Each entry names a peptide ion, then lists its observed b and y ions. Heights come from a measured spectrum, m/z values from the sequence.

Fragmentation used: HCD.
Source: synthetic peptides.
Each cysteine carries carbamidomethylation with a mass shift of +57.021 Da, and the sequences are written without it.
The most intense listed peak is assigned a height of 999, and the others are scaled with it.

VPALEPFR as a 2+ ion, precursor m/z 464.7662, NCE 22
{197.1284, 70} b2
{268.1656, 30} b3
{381.2496, 20} b4
{415.2320, 999} y7²⁺
{419.2401, 70} y3
{510.2922, 20} b5
{548.2827, 70} y4
{661.3668, 70} y5
{732.4039, 160} y6
{829.4567, 50} y7

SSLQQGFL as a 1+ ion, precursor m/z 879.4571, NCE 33
{132.1019, 138} y1
{175.0713, 230} b2
{279.1703, 584} y2
{288.1554, 430} b3
{416.2140, 999} b4
{464.2504, 630} y4
{544.2725, 476} b5
{592.3090, 215} y5
{601.2940, 446} b6
{748.3624, 154} b7

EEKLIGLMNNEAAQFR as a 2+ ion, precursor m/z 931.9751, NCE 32
{175.1190, 80} y1
{259.0925, 50} b2
{322.1874, 50} y2
{387.1874, 140} b3
{450.2459, 60} y3
{500.2715, 500} b4
{521.2831, 70} y4
{592.3202, 140} y5
{613.3555, 200} b5
{670.3770, 20} b6
{721.3628, 60} y6
{783.4611, 20} b7
{802.9325, 110} y14²⁺
{835.4057, 90} y7
{867.4538, 30} y15²⁺
{949.4486, 240} y8
{1080.4891, 330} y9
{1193.5731, 140} y10
{1250.5946, 999} y11
{1363.6787, 460} y12
{1476.7628, 130} y13

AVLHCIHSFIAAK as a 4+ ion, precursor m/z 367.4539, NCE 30
{145.0972, 20} y3²⁺
{147.1128, 999} y1
{171.1128, 270} b2
{218.1499, 709} y2
{289.1870, 839} y3
{387.2189, 130} y7²⁺
{395.2062, 549} y10³⁺
{402.2711, 320} y4
{416.2184, 320} b7²⁺
{417.2219, 20} b11³⁺
{421.2558, 10} b4
{432.9009, 160} y11³⁺
{443.7609, 20} y8²⁺
{459.7343, 360} b8²⁺
{465.9237, 50} y12³⁺
{523.7762, 250} y9²⁺
{533.2686, 60} b9²⁺
{549.3395, 230} y5
{581.2864, 70} b5
{589.8106, 20} b10²⁺
{592.3057, 559} y10²⁺
{636.3715, 360} y6
{648.8477, 60} y11²⁺
{694.3705, 110} b6
{773.4304, 210} y7
{886.5145, 120} y8
{918.4614, 20} b8
{1046.5452, 110} y9

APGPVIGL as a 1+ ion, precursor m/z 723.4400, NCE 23
{169.0972, 20} b2
{302.2074, 60} y3
{323.1714, 10} b4
{422.2398, 380} b5
{498.3286, 160} y5
{535.3239, 999} b6
{555.3501, 280} y6
{592.3453, 170} b7
{652.4028, 190} y7

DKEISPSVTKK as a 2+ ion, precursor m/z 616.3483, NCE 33
{147.1128, 430} y1
{244.1292, 440} b2
{275.2078, 260} y2
{373.1718, 639} b3
{376.2554, 310} y3
{486.2558, 360} b4
{558.8348, 290} y10²⁺
{659.4086, 589} y6
{746.4407, 999} y7
{859.5247, 689} y8
{988.5673, 869} y9
{1085.5837, 130} b10

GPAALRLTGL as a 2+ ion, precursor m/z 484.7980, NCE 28
{132.1019, 80} y1
{155.0815, 440} b2
{189.1234, 200} y2
{226.1186, 350} b3
{290.1711, 70} y3
{297.1557, 140} b4
{340.2161, 10} b7²⁺
{390.7400, 70} b8²⁺
{403.2551, 20} y4
{410.2398, 60} b5
{419.2507, 30} b9²⁺
{456.2873, 290} y9²⁺
{559.3562, 260} y5
{566.3409, 90} b6
{672.4403, 599} y6
{679.4250, 110} b7
{743.4774, 759} y7
{780.4727, 230} b8
{814.5145, 999} y8
{837.4941, 100} b9

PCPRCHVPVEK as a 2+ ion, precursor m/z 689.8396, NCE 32
{147.1128, 120} y1
{258.0907, 180} b2
{276.1554, 290} y2
{375.2238, 70} y3
{404.6707, 60} b6²⁺
{454.2049, 150} b7²⁺
{472.2766, 999} y4
{552.2655, 60} b9²⁺
{571.3450, 60} y5
{808.3341, 200} b6
{907.4025, 420} b7

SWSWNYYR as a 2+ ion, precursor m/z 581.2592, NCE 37
{175.1190, 180} y1
{274.1186, 370} b2
{338.1823, 80} y2
{361.1506, 20} b3
{501.2456, 90} y3
{615.2885, 230} y4
{801.3679, 250} y5
{888.3999, 999} y6

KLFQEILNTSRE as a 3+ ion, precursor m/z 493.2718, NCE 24
{148.0604, 20} y1
{242.1863, 30} b2
{246.6243, 40} y4²⁺
{259.1603, 10} b4²⁺
{303.6457, 90} y5²⁺
{323.6816, 130} b5²⁺
{360.1878, 130} y6²⁺
{380.2236, 120} b6²⁺
{389.2547, 30} b3
{391.1936, 210} y3
{416.7298, 20} y7²⁺
{436.7657, 50} b7²⁺
{492.2412, 370} y4
{493.7871, 20} b8²⁺
{517.3133, 60} b4
{544.3110, 40} b9²⁺
{606.2842, 999} y5
{646.3559, 659} b5
{665.8775, 10} b11²⁺
{719.3682, 310} y6
{759.4399, 629} b6
{832.4523, 10} y7
{872.5240, 100} b7
{986.5670, 20} b8

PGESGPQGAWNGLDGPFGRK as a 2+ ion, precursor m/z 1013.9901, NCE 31
{147.1128, 40} y1
{155.0815, 60} b2
{284.1241, 120} b3
{360.2354, 150} y3
{371.1561, 60} b4
{428.1776, 60} b5
{604.3566, 60} y5
{653.2889, 110} b7
{661.3780, 999} y6
{776.4050, 130} y7
{781.3475, 100} b9
{800.4050, 230} y15²⁺
{828.9157, 160} y16²⁺
{872.4317, 230} y17²⁺
{936.9530, 50} y18²⁺
{940.9374, 130} b19²⁺
{946.5105, 160} y9
{965.4637, 150} y19²⁺
{967.4268, 70} b10
{1060.5535, 200} y10
{1081.4697, 70} b11
{1246.6327, 260} y11
{1317.6698, 100} y12
{1366.6022, 230} b14
{1374.6913, 230} y13
{1599.8026, 100} y15
{1656.8241, 70} y16